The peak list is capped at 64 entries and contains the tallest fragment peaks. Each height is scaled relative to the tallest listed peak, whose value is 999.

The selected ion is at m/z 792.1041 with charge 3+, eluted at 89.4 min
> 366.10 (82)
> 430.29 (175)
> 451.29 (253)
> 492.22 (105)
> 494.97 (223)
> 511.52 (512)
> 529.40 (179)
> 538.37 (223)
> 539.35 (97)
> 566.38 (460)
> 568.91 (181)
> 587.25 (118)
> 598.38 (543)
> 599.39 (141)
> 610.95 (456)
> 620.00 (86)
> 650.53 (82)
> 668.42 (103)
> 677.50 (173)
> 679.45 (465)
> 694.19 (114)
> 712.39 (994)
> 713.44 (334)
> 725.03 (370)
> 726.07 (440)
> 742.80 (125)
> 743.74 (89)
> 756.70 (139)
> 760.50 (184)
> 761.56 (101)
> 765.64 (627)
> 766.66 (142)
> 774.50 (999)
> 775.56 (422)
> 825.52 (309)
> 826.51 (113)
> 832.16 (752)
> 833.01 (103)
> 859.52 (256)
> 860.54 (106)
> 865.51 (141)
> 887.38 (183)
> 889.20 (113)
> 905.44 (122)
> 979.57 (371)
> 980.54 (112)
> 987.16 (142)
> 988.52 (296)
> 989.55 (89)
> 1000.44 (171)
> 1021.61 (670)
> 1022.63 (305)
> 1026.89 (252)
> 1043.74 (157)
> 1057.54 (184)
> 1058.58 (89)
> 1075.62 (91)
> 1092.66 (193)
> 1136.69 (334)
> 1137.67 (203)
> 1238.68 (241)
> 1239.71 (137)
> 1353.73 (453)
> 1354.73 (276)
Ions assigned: [(511.52, "y(9)++"), (568.91, "y(10)++"), (598.38, "y(5)"), (599.39, "y(5) iso1"), (650.53, "y(11)++"), (668.42, "b(9)-H2O++"), (677.50, "b(9)++"), (694.19, "y(12)++"), (712.39, "y(6)"), (713.44, "y(6) iso1"), (726.07, "b(10)++"), (760.50, "b(4)"), (761.56, "b(4) iso1"), (825.52, "y(7)"), (826.51, "y(7) iso1"), (832.16, "b(12)++"), (859.52, "b(5)"), (860.54, "b(5) iso1"), (865.51, "y(15)++"), (889.20, "b(13)++"), (987.16, "b(15)++"), (988.52, "b(6)"), (989.55, "b(6) iso1"), (1021.61, "y(9)"), (1022.63, "y(9) iso1"), (1043.74, "b(16)++"), (1057.54, "b(7)-H2O"), (1075.62, "b(7)"), (1136.69, "y(10)"), (1137.67, "y(10) iso1"), (1238.68, "b(8)"), (1239.71, "b(8) iso1"), (1353.73, "b(9)"), (1354.73, "b(9) iso1")]
First choice: (tmtpro)-LVQDVESYDPVLNPVLNR
Match confidence: 0.99
PTMs: a TMTpro tag on the N-terminus
Molecular formula: C100[13C]7H173N25[15N]2O33
Theoretical neutral mass: 2373.2865 Da
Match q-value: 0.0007
From protein: Cytoplasmic dynein 1 heavy chain 1 (DYNC1H1, Q14204)
Location: 3634-3651
Protein's organism: Homo sapiens
Neutral mass: 2373.290 Da
Peptide ends: one end was not made by the enzyme
Residues the ladder does not order: L1-Q3, P14-V15, N17-R18

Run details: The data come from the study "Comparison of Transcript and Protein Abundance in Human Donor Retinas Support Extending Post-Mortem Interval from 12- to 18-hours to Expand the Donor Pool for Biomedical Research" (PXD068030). Species of origin: Homo sapiens. Sample details: material: retina (macular punch inferior to fovea); mixed in multiplex: post-mortem interval 12 h and 18 h, 7 donors; fraction: high pH fraction 23% acetonitrile. Protease: trypsin. Recorded with CID fragmentation (instrument: Orbitrap Eclipse). Fragments were measured at unit resolution, so match them within 0.5 m/z.